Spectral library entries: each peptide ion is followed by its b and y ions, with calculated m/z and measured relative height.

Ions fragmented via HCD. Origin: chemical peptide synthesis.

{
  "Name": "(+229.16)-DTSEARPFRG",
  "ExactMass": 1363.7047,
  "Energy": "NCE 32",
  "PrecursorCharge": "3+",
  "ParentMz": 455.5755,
  "mz_values": [238.634,316.685,345.197,352.204,379.209,445.232,460.241,476.262,510.765,533.277,567.293,662.319,733.357],
  "intensity_values": [6,1,8,100,2,13,3,41,24,15,6,38,3],
  "label": ["y4^2","y5^2","b1","y6^2","y3","b6^2","y8^2","y4","y9^2","b3","b8^2","b4","b5"]
}

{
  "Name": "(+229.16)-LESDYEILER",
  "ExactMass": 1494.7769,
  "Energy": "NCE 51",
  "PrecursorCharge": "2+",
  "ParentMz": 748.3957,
  "mz_values": [175.119,304.162,343.254,417.246,472.297,530.330,559.329,659.372,674.356,822.436,837.419,966.462],
  "intensity_values": [70,9,27,5,24,8,10,1,100,4,10,5],
  "label": ["y1","y2","b1","y3","b2","y4","b3","y5","b4","y6","b5","b6"]
}

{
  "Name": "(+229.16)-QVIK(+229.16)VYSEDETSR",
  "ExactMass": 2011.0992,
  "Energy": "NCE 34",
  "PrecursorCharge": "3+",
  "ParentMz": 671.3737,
  "mz_values": [175.119,262.151,358.229,363.199,457.297,464.323,492.241,513.857,570.381,595.389,607.268,638.905,703.426,721.870,736.311,760.940,778.412,823.343,825.461,827.946,875.985,919.501,986.406,1026.708,1085.475,1442.732,1555.817],
  "intensity_values": [59,13,95,37,59,58,100,38,35,25,29,14,16,14,9,81,17,29,26,27,7,20,42,2,31,7,5],
  "label": ["y1","y2","b1","y3","b2","b4^2","y4","b5^2","b3","b6^2","y5","b7^2","b8^2","y10^2","y6","b9^2","y11^2","y7","b10^2","y12^2","b11^2","b12^2","y8","b5","y9","y10","y11"]
}

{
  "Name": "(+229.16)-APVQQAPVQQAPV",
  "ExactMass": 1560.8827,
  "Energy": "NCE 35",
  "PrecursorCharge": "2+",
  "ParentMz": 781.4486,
  "mz_values": [215.139,286.176,301.207,398.260,497.328,625.387,753.446,824.483,921.536,1020.604,1148.662,1276.721,1347.758],
  "intensity_values": [100,8,15,2,13,19,37,85,4,15,9,9,7],
  "label": ["y2","y3","b1","b2","b3","b4","b5","b6","b7","b8","b9","b10","b11"]
}